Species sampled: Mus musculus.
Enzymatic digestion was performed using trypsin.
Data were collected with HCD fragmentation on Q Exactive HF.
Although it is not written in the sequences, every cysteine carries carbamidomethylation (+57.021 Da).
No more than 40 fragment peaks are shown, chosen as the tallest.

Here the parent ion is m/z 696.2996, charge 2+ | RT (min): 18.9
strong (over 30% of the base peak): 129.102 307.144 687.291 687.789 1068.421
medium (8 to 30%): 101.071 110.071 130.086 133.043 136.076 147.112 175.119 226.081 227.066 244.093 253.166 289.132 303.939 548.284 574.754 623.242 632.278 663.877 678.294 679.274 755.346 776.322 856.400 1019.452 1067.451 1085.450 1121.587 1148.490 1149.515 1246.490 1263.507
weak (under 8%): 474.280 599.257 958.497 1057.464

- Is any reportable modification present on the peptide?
  None to report.

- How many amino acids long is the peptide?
  10 residues in total.

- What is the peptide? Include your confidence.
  {"QDEYTRYECK": "secure, 99%"}

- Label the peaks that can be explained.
  101.071 a1
129.102 y1-H2O
130.086 y1-NH3
133.043 immonium C(cam)
136.076 immonium Y
147.112 y1
226.081 b2-H2O
227.066 b2-NH3
244.093 b2
289.132 y2-H2O
307.144 y2
574.754 y8++
599.257 y4
623.242 b9++
632.278 y9++
687.291 precursor-H2O++
687.789 precursor-NH3++
755.346 y5
776.322 b6-NH3
856.400 y6
1019.452 y7
1067.451 b8-H2O
1068.421 b8-NH3
1085.450 b8
1148.490 y8
1246.490 y9-NH3
1263.507 y9